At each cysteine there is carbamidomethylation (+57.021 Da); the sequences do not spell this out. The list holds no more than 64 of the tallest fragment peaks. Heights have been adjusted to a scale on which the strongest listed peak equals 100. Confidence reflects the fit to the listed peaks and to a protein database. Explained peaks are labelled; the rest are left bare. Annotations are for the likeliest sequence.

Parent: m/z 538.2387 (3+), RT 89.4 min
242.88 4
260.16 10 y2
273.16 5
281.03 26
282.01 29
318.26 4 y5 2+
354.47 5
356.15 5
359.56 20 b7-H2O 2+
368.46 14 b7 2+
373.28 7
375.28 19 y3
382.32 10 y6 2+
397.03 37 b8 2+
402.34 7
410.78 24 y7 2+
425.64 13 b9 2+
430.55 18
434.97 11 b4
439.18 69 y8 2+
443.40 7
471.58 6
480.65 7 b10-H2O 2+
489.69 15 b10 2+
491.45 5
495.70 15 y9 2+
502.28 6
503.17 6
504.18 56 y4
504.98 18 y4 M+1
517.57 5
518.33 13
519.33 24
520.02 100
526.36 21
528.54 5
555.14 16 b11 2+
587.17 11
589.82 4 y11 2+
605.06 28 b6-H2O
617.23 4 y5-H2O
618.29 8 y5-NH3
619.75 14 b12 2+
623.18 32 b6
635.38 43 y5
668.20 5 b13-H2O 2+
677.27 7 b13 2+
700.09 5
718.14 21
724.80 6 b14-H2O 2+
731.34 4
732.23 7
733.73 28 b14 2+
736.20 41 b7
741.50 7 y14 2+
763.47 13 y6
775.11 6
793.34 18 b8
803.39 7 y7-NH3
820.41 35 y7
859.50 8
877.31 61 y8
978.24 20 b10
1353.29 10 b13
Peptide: MGDMTSLGGQMEDLK (prob. 0.99)
Molecular formula: C64H109N17O25S3; Error: +0.0 ppm; Intensity explained: 67%; Cleavages seen: 11 of 14; Protein match: Spider silk-constituting element SpiCE-NMa1 (SpiCE-NMa1, A0A8X6WFD3); Position in protein: 126-140; Cleavage: one end was not made by the enzyme; Stretches of unproven order: G2-M4, T5-S6

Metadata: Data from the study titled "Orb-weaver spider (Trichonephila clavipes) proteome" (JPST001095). This sample is of Trichonephila clavipes origin. Proteolysis: trypsin. The data come from LTQ Orbitrap. Fragments were measured at unit resolution, so match them within 0.5 m/z.